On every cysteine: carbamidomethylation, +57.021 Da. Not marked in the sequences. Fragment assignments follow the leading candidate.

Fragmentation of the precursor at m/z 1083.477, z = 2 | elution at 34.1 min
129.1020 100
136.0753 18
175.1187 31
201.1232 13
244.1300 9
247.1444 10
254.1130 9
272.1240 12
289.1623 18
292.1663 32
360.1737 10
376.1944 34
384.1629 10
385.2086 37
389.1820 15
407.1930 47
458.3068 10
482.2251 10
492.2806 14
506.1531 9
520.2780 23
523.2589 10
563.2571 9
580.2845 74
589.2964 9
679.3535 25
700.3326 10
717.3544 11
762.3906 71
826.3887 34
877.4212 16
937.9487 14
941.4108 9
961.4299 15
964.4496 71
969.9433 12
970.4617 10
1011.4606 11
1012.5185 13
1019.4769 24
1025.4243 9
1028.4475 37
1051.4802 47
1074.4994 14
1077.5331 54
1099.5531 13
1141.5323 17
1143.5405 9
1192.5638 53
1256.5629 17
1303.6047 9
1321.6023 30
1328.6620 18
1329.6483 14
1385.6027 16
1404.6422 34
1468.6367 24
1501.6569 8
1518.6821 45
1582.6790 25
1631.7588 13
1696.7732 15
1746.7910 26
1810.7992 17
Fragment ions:
mz,ion
175.1187,y(1)
289.1623,y(2)
376.1944,y(3)
523.2589,y(4)
580.2845,y(5)
679.3535,y(6)
826.3887,y(7)
941.4108,y(8)
1028.4475,y(9)
1141.5323,y(10)
1256.5629,y(11)
1385.6027,y(12)
292.1663,b(2)
407.1930,b(3)
520.2780,b(4)
1025.4243,b(8)
563.2571,y(5)-NH3
762.3906,y(7)-CH4SO
877.4212,y(8)-CH4SO
964.4496,y(9)-CH4SO
1077.5331,y(10)-CH4SO
1192.5638,y(11)-CH4SO
1321.6023,y(12)-CH4SO
1468.6367,y(13)-CH4SO
1582.6790,y(14)-CH4SO
1810.7992,y(16)-CH4SO
389.1820,b(3)-H2O
717.3544,b(6)-CH4SO
961.4299,b(8)-CH4SO
492.2806,a(4)
1051.4802,p-CH4SO^2
506.1531,internal NM(ox)ED
136.0753,Imm-Y
Best candidate: YKDLNM(ox)EDISDM(ox)VGFSNR (very high, 99%)
Elemental formula: C90H140N24O34S2; Theoretical neutral mass: 2164.9405 Da; Order not shown by the fragments: Y1-K2, N5-M6

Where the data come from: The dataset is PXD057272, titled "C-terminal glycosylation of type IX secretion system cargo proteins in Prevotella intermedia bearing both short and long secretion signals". Biological source: Prevotella intermedia ATCC 25611 = DSM 20706. The sample: strain: ATCC 25611; medium: brain-heart infusion and tryptic soy broth with hemin, vitamin K and cysteine; time: 24 h growth. Protease: trypsin. The instrument in this experiment was Orbitrap Fusion Lumos.